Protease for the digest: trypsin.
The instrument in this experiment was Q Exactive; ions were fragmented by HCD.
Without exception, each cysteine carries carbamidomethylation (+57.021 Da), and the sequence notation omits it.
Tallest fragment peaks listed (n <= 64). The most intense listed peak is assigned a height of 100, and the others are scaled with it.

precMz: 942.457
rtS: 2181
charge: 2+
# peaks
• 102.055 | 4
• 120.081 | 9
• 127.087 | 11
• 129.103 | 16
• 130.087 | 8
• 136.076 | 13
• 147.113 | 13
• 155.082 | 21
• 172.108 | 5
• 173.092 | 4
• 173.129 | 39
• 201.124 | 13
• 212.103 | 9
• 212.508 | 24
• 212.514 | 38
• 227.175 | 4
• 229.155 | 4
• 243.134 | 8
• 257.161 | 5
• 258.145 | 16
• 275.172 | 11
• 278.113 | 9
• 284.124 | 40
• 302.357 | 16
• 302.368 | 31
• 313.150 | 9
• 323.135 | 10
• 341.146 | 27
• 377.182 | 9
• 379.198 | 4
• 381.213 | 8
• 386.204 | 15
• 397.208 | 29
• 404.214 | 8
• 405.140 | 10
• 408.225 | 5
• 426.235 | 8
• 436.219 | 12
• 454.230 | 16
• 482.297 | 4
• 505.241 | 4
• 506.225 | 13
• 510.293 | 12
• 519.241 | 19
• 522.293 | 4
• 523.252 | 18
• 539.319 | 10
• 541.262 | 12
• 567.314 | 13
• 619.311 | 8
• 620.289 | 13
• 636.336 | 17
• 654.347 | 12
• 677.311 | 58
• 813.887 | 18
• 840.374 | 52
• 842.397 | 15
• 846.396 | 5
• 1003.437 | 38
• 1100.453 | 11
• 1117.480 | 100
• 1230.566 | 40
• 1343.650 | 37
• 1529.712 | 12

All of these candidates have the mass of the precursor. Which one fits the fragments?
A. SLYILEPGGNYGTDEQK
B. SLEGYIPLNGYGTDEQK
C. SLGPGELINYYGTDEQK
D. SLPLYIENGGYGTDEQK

It is C, SLGPGELINYYGTDEQK. Match counts for b and y ions: 10 for A, 10 for B, 18 for C and 9 for D.

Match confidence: high
Peaks accounted for:
* 102.055 = imm E
* 127.087 = internal-GP-CO
* 129.103 = y1-H2O
* 130.087 = y1-NH3
* 136.076 = imm Y
* 147.113 = y1
* 155.082 = internal-GP
* 173.129 = a2
* 201.124 = b2
* 212.103 = internal-GPG
* 227.175 = internal-LI
* 243.134 = internal-EL
* 257.161 = y2-H2O
* 258.145 = b3
* 275.172 = y2
* 278.113 = internal-NY
* 284.124 = internal-PGE
* 341.146 = internal-GPGE
* 386.204 = y3-H2O
* 397.208 = internal-PGEL
* 404.214 = y3
* 510.293 = internal-PGELI
* 519.241 = y4
* 523.252 = b6-H2O
* 541.262 = b6
* 620.289 = y5
* 636.336 = b7-H2O
* 654.347 = b7
* 677.311 = y6
* 813.887 = y14++
* 840.374 = y7
* 842.397 = y15++
* 1003.437 = y8
* 1100.453 = y9-NH3
* 1117.480 = y9
* 1230.566 = y10
* 1343.650 = y11
* 1529.712 = y13